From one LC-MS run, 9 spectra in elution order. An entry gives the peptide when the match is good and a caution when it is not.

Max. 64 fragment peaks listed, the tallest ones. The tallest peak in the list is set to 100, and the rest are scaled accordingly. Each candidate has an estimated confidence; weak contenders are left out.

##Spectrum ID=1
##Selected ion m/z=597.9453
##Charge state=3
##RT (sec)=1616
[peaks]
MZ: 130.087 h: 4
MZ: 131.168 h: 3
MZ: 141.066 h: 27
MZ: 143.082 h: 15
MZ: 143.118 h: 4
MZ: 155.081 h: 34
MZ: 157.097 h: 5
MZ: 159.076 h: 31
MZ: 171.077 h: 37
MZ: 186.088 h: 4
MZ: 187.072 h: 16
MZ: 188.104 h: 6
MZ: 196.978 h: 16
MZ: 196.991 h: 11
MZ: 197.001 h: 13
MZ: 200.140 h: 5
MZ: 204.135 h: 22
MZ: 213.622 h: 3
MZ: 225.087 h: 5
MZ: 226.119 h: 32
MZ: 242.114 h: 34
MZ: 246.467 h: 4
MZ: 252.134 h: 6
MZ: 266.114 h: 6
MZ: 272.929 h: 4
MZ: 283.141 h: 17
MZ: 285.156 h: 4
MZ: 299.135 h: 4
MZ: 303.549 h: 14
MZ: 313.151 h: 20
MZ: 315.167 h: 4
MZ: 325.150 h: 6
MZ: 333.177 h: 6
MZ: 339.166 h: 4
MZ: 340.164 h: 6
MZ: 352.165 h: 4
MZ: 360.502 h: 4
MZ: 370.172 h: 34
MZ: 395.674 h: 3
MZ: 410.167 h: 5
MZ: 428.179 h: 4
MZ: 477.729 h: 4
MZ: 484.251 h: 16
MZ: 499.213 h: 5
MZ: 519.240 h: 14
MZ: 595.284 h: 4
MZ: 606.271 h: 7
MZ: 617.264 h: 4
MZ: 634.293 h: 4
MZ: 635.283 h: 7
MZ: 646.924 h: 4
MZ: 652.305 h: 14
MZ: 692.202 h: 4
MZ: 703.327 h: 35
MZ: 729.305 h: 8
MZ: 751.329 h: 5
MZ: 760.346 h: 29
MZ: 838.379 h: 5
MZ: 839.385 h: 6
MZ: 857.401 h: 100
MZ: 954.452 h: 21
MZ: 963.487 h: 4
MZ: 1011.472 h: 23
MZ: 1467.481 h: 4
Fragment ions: none
Best hit: no confident match

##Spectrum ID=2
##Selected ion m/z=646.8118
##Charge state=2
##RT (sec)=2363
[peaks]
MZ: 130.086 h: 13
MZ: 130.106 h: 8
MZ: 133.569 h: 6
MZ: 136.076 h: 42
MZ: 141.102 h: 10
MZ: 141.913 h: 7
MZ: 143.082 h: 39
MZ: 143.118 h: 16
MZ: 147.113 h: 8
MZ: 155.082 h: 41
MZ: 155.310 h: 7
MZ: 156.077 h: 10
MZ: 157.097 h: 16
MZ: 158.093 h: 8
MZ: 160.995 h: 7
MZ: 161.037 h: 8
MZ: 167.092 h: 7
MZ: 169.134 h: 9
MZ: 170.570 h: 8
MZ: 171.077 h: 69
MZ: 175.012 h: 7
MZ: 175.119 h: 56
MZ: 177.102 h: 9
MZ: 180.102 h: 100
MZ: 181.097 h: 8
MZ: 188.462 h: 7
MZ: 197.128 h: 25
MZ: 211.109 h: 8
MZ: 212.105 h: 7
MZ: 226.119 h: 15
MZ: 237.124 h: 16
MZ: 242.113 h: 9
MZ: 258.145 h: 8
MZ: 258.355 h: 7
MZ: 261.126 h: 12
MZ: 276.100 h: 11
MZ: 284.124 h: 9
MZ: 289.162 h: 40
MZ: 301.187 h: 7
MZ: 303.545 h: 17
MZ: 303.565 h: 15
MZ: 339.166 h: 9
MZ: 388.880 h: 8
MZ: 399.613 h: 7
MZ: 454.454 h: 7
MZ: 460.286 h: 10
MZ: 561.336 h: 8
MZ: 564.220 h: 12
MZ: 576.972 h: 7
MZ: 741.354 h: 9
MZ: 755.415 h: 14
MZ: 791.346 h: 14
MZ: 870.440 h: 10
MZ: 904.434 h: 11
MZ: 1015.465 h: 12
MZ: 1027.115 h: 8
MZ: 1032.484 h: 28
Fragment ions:
m/z 175.12: y1+ +R
m/z 289.16: y2+ +N
m/z 564.22: y4+ +C[Carbamidomethyl]N[Deamidated]
m/z 791.35: y6+ +NL
m/z 904.43: y7+ +L
m/z 1032.48: y8+ +Q
m/z 261.13: b2+ +LM[Oxidation]
m/z 158.09: y1-NH3+
m/z 1015.47: y8-NH3+
m/z 197.13: b2-CH4SO+
Best hit: LM[Oxidation]QLNLC[Carbamidomethyl]N[Deamidated]NR, 90% / LM[Oxidation]QLNLC[Carbamidomethyl]NN[Deamidated]R, 10%
Same sequence; the site is what is uncertain.

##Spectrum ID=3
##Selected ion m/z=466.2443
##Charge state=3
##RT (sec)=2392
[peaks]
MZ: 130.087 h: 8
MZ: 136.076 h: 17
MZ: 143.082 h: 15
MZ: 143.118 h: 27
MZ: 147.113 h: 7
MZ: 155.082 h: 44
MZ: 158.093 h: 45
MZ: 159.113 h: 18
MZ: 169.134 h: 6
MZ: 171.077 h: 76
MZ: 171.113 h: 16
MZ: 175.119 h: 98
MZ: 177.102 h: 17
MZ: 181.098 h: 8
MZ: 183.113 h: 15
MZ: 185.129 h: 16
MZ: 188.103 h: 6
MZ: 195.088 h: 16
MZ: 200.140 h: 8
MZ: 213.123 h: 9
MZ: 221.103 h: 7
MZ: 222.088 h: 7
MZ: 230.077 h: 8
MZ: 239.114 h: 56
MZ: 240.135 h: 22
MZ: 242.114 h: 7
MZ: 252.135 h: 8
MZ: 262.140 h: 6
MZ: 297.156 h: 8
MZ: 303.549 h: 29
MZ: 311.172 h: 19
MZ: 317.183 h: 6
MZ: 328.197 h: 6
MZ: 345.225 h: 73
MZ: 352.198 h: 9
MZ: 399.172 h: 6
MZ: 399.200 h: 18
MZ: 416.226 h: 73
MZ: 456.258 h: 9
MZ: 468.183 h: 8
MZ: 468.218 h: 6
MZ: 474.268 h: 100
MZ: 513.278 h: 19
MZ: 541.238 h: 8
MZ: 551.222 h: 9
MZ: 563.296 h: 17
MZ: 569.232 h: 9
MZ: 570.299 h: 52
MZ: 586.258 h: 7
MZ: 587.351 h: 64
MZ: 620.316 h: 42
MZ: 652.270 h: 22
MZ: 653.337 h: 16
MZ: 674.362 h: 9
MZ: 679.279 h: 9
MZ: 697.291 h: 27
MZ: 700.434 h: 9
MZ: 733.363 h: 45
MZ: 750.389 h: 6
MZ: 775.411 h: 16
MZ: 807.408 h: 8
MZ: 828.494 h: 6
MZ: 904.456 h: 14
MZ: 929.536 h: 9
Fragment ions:
m/z 175.12: y1+ +R
m/z 345.23: y3+ +GL
m/z 474.27: y4+ +E
m/z 587.35: y5+ +L
m/z 700.43: y6+ +I
m/z 828.49: y7+ +Q
m/z 929.54: y8+ +T
m/z 230.08: b2+ +[Carbamidomethyl]-GD
m/z 468.18: b4+ +TH
m/z 569.23: b5+ +T
m/z 697.29: b6+ +Q
m/z 158.09: y1-NH3+
m/z 328.20: y3-NH3+
m/z 456.26: y4-H2O+
m/z 551.22: b5-H2O+
m/z 679.28: b6-H2O+
m/z 541.24: a5+
m/z 468.22: THTQ internal
Best hit: [Carbamidomethyl]-GDTHTQILEGLR, 65%

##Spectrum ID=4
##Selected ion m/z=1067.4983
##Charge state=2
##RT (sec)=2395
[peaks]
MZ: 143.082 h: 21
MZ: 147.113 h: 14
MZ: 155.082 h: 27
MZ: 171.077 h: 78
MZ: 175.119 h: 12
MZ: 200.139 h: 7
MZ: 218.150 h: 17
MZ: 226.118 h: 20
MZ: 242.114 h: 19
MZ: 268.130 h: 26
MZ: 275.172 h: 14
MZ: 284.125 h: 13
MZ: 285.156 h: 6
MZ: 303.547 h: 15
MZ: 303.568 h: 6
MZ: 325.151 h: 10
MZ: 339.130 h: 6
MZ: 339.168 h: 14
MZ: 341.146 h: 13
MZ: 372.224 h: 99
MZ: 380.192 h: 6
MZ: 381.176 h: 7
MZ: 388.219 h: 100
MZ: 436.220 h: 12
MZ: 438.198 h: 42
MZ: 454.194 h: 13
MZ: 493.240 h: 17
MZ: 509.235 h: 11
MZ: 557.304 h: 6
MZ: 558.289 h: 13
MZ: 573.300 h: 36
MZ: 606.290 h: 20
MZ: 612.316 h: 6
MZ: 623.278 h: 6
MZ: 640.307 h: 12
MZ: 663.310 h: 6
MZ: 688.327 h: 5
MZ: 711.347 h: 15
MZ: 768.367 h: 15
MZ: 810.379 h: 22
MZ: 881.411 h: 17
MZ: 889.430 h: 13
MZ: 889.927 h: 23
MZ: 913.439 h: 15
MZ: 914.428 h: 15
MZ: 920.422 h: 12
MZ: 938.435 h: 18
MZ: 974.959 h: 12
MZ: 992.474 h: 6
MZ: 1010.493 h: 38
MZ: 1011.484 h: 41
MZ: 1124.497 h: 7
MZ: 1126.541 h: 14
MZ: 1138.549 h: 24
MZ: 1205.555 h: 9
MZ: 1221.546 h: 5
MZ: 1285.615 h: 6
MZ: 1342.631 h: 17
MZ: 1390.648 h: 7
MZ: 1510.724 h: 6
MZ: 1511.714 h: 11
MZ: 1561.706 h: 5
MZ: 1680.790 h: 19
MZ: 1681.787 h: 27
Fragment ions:
m/z 147.11: y1+ +K
m/z 218.15: y2+ +A
m/z 275.17: y3+ +G
m/z 388.22: y4+ +P[Oxidation]
m/z 573.30: y6+ +GQ
m/z 688.33: y7+ +D
m/z 913.44: y10+ +PGA
m/z 1010.49: y11+ +P
m/z 1138.55: y13+ +AG
m/z 1285.62: y14+ +F
m/z 1342.63: y15+ +G
m/z 1510.72: y17+ +PA
m/z 1680.79: y19+ +P[Oxidation]G
m/z 889.43: y20++ +P
m/z 454.19: b5+
m/z 1124.50: b13+
m/z 1221.55: b14+ +P
m/z 1561.71: b18+
m/z 200.14: y2-H2O+
m/z 992.47: y11-H2O+
m/z 663.31: y15-NH3++
m/z 339.13: b4-H2O+
m/z 226.12: GPA internal
m/z 242.11: P[Oxidation]GA internal
m/z 268.13: P[Oxidation]GP internal
m/z 325.15: GPP[Oxidation]G internal
m/z 339.17: P[Oxidation]GPA internal
m/z 341.15: PGAD internal
m/z 381.18: P[Oxidation]GPP[Oxidation] internal
m/z 436.22: PP[Oxidation]GPA internal
m/z 438.20: P[Oxidation]GPP[Oxidation]G internal
m/z 493.24: PP[Oxidation]GPAG internal
m/z 889.93: y20++ iso1
m/z 1681.79: y19+ iso1
Best hit: GEP[Oxidation]GPP[Oxidation]GPAGFAGPPGADGQP[Oxidation]GAK, 70%

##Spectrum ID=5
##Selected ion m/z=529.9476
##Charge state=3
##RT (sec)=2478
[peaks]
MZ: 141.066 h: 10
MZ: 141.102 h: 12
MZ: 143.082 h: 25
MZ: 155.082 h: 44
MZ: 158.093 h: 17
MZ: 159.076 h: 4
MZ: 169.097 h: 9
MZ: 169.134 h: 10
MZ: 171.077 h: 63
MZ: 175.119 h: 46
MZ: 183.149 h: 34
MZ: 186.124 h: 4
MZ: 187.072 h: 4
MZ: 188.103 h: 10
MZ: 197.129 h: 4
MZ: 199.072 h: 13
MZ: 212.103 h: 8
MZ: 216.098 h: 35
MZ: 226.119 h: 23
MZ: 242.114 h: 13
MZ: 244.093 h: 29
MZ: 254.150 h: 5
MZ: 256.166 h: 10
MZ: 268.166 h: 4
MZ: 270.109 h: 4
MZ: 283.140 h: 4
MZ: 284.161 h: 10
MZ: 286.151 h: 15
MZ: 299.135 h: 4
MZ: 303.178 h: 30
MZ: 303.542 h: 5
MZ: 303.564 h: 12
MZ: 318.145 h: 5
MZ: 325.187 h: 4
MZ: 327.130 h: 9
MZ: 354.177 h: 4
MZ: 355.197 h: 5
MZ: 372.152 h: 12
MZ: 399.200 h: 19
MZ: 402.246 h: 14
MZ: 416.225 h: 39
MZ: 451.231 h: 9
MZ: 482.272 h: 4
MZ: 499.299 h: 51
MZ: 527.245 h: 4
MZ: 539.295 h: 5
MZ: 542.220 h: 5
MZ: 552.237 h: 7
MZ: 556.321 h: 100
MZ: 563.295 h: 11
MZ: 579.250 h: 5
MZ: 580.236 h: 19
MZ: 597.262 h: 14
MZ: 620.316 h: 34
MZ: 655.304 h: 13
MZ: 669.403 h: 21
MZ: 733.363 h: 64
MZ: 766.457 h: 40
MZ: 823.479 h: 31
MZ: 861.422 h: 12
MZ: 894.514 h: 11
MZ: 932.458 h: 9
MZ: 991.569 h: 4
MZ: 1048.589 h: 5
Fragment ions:
m/z 175.12: y1+ +R
m/z 303.18: y3+ +GA
m/z 402.25: y4+ +V
m/z 499.30: y5+ +P
m/z 556.32: y6+ +G
m/z 669.40: y7+ +I
m/z 766.46: y8+ +P
m/z 823.48: y9+ +G
m/z 894.51: y10+ +A
m/z 991.57: y11+ +P
m/z 1048.59: y12+ +G
m/z 244.09: b2+ +[Carbamidomethyl]-GE
m/z 372.15: b4+ +AG
m/z 597.26: b7+ +PAG
m/z 158.09: y1-NH3+
m/z 286.15: y3-NH3+
m/z 482.27: y5-NH3+
m/z 539.30: y6-NH3+
m/z 579.25: b7-H2O+
m/z 216.10: a2+
m/z 141.10: PA-CO internal
m/z 155.08: GP internal
m/z 169.10: PA internal
m/z 169.13: PV-CO internal
m/z 197.13: PV internal
m/z 226.12: AGP internal
m/z 254.15: GPV internal
m/z 268.17: GPI internal
m/z 283.14: GPAG internal
m/z 325.19: GPIG internal
m/z 451.23: PAGPAG internal
Best hit: [Carbamidomethyl]-GEAGPAGPAGPIGPVGAR, 65% / GE[Carbamidomethyl]AGPAGPAGPIGPVGAR, 10%
Same sequence; the site is what is uncertain.

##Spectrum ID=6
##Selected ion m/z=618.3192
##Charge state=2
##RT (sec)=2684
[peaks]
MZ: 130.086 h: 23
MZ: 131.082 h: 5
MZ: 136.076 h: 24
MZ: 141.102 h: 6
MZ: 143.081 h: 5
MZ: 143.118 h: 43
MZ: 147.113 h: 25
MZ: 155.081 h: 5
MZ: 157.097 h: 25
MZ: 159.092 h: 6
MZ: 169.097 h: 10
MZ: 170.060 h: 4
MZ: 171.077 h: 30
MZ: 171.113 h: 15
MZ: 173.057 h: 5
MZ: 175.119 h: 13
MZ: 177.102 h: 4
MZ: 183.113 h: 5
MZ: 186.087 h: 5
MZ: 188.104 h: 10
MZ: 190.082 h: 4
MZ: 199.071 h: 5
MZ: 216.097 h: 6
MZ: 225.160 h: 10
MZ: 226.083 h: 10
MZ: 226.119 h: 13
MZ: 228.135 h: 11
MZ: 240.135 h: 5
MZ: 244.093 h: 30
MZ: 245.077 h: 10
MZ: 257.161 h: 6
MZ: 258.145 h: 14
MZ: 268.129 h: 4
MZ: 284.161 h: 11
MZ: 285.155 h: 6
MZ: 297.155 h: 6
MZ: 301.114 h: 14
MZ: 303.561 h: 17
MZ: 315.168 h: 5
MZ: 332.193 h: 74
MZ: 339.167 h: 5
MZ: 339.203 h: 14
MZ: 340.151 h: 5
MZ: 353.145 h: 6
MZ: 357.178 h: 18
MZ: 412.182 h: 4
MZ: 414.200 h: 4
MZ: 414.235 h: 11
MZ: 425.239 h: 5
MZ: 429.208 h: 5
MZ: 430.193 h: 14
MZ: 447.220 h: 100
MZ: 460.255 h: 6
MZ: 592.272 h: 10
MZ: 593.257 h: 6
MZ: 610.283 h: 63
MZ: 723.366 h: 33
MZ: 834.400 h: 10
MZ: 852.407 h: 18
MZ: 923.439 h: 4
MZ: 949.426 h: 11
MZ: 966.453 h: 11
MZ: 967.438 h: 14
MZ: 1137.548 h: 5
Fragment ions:
m/z 147.11: y1+ +K
m/z 332.19: y3+ +GQ
m/z 447.22: y4+ +N[Deamidated]
m/z 610.28: y5+ +Y
m/z 723.37: y6+ +L
m/z 852.41: y7+ +E
m/z 966.45: y8+ +N
m/z 157.10: b2+ +VG
m/z 130.09: y1-NH3+
m/z 257.16: y2-H2O+
m/z 258.15: y2-NH3+
m/z 315.17: y3-NH3+
m/z 429.21: y4-H2O+
m/z 430.19: y4-NH3+
m/z 593.26: y5-NH3+
m/z 834.40: y7-H2O+
m/z 949.43: y8-NH3+
m/z 143.12: GL-CO internal
m/z 171.11: GL internal
m/z 173.06: N[Deamidated]G internal
m/z 186.09: GQ internal
m/z 216.10: NE-CO internal
m/z 226.08: NE-H2O internal
m/z 228.14: LN internal
m/z 244.09: NE internal
m/z 285.16: GLN internal
m/z 301.11: N[Deamidated]GQ internal
m/z 339.17: LNE-H2O internal
m/z 357.18: LNE internal
m/z 414.20: GLNE internal
m/z 136.08: immonium Y
Best hit: VGLNELYN[Deamidated]GQK, 98%

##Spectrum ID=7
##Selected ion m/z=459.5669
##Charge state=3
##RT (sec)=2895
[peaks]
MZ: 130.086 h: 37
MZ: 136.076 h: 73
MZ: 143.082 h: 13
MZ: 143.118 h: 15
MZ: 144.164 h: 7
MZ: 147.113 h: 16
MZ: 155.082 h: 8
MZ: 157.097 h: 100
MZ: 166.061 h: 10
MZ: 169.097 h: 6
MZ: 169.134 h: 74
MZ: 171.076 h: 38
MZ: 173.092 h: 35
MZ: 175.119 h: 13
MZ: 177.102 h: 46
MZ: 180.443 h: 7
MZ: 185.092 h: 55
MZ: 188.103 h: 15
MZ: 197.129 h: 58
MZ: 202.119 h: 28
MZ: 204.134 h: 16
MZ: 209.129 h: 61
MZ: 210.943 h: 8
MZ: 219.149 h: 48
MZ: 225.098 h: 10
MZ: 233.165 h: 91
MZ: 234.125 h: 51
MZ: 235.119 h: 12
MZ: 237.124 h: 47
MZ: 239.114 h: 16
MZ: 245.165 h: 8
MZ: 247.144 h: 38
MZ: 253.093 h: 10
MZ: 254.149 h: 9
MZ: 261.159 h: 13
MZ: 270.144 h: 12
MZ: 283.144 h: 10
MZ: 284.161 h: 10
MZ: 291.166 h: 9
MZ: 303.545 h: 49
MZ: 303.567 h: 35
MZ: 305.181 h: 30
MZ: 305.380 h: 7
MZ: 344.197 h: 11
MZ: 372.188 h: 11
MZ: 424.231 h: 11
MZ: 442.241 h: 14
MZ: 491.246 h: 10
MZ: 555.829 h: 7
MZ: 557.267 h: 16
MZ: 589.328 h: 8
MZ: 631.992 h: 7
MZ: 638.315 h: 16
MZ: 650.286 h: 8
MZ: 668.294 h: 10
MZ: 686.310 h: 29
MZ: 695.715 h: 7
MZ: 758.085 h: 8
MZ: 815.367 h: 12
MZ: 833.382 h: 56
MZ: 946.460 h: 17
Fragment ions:
m/z 147.11: y1+ +K
m/z 204.13: y2+ +G
m/z 305.18: y3+ +T
m/z 442.24: y4+ +H
m/z 557.27: y5+ +D
m/z 686.31: y6+ +E
m/z 833.38: y7+ +F
m/z 946.46: y8+ +L
m/z 185.09: b2+ +SP
m/z 284.16: b3+ +V
m/z 130.09: y1-NH3+
m/z 424.23: y4-H2O+
m/z 668.29: y6-H2O+
m/z 815.37: y7-H2O+
m/z 157.10: a2+
m/z 344.20: PVF internal
Best hit: SPVFLFEDHTGK, 99%

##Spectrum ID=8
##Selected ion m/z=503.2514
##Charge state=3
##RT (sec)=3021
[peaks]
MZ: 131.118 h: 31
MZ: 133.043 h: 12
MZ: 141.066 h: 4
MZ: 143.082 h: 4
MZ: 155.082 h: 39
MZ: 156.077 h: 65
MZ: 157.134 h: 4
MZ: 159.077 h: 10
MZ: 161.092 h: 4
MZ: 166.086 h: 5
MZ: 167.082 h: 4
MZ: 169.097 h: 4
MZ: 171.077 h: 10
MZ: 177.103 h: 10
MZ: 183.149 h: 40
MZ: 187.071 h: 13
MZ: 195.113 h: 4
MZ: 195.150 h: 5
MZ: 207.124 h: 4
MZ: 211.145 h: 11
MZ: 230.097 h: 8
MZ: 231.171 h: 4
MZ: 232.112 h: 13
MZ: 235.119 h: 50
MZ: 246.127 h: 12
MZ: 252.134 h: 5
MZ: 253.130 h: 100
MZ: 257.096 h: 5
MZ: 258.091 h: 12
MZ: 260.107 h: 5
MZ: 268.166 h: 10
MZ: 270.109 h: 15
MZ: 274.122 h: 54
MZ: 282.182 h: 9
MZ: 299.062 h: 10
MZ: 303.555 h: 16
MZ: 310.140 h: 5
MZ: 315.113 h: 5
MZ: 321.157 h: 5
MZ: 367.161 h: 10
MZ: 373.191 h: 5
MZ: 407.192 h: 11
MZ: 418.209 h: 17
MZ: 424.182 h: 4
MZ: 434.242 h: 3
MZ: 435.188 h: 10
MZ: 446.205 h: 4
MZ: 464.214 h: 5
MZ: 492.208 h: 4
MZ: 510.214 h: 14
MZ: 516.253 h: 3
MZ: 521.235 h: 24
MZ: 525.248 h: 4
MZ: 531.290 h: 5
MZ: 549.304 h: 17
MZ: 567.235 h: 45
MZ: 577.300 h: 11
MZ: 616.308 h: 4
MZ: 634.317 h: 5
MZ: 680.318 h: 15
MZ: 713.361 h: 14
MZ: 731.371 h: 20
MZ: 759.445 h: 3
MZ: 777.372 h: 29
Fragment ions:
m/z 156.08: y1+ +H
m/z 253.13: y2+ +P
m/z 510.21: y4+ +PC[Carbamidomethyl]
m/z 567.24: y5+ +G
m/z 680.32: y6+ +L
m/z 777.37: y7+ +P
m/z 155.08: b2+ +GP
m/z 252.13: b3+ +P
m/z 464.21: b5+ +PD
m/z 521.24: b6+ +G
m/z 731.37: b8+ +PL
m/z 235.12: y2-H2O+
m/z 446.21: b5-H2O+
m/z 713.36: b8-H2O+
m/z 183.15: PL-CO internal
m/z 195.11: PP internal
m/z 211.15: PL internal
m/z 230.10: PC[Carbamidomethyl]-CO internal
m/z 258.09: PC[Carbamidomethyl] internal
m/z 268.17: GPL internal
m/z 270.11: PDG internal
m/z 310.14: PPD internal
m/z 315.11: GPC[Carbamidomethyl] internal
m/z 367.16: PPDG internal
m/z 407.19: PPPD internal
m/z 525.25: PLGPC[Carbamidomethyl] internal
m/z 577.30: PPDGPL internal
m/z 133.04: immonium C(cam)
Best hit: GPPPDGPLPLGPC[Carbamidomethyl]PH, 99%

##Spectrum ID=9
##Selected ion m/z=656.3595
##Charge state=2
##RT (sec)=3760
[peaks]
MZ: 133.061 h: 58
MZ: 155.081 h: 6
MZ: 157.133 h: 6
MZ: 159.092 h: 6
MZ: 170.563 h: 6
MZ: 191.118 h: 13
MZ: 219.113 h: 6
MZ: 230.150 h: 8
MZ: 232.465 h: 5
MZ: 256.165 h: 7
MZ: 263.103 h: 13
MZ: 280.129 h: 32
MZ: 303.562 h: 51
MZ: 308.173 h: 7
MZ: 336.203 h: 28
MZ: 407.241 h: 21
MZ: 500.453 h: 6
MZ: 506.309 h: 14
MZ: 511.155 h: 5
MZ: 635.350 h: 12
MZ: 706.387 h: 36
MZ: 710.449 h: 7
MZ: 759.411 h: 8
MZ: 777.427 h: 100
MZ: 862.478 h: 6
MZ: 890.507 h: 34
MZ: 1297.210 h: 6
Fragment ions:
m/z 133.06: y1+ +N
m/z 280.13: y2+ +F
m/z 336.20: b3+ +VVH
m/z 407.24: b4+ +A
m/z 506.31: b5+ +V
m/z 635.35: b6+ +E
m/z 706.39: b7+ +A
m/z 777.43: b8+ +A
m/z 890.51: b9+ +L
m/z 263.10: y2-NH3+
m/z 759.41: b8-H2O+
m/z 191.12: AF-CO internal
m/z 219.11: AF internal
m/z 256.17: AAL internal
m/z 308.17: VHA internal
Best hit: VVHAVEAALAAFN, 99%

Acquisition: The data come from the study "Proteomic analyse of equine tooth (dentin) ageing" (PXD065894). Material from Equus caballus was analysed. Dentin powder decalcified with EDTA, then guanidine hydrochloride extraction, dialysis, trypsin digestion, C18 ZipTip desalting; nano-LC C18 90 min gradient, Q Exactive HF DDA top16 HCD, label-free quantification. Sample conditions: material: dentin. Digested with trypsin. Data acquired on Q Exactive HF.